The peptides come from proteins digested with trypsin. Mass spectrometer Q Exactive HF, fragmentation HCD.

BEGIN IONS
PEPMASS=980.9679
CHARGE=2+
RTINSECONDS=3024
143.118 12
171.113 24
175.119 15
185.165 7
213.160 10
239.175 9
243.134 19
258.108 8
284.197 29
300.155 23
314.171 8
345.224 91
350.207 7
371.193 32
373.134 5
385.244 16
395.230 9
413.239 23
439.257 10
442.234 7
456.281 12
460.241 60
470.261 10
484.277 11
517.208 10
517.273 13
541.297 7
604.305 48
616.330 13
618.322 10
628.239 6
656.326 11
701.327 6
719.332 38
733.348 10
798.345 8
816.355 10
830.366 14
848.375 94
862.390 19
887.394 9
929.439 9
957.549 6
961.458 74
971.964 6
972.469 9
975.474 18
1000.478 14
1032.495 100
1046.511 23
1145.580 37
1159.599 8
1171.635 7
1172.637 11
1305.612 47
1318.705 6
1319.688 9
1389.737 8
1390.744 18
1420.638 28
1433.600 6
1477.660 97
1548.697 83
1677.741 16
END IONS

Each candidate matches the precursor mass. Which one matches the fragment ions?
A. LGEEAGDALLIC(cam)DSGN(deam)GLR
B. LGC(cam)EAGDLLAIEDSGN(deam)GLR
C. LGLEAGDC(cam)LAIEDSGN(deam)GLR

Pick C, LGLEAGDC(cam)LAIEDSGN(deam)GLR.

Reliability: 98%
Fragment assignments: {"143.12": "a2+", "171.11": "b2+", "175.12": "y1+", "243.13": "LE internal", "258.11": "EAG internal", "284.20": "b3+", "300.16": "GLE internal", "314.17": "LEA internal", "345.22": "y3+", "371.19": "GLEA internal", "373.13": "EAGD internal", "385.24": "a4+", "395.23": "b4-H2O+", "413.24": "b4+", "456.28": "a5+", "484.28": "b5+", "517.27": "y5+", "541.30": "b6+", "604.31": "y6+", "656.33": "b7+", "701.33": "y7-H2O+", "719.33": "y7+", "798.35": "b8-H2O+", "816.36": "b8+", "830.37": "y8-H2O+", "848.38": "y8+", "887.39": "y17-NH3++", "929.44": "b9+", "961.46": "y9+", "971.96": "precursor-H2O++", "972.47": "precursor-H2O++ iso1", "1000.48": "b10+", "1032.50": "y10+", "1145.58": "y11+", "1305.61": "y12+", "1420.64": "y13+", "1477.66": "y14+", "1548.70": "y15+", "1677.74": "y16+"}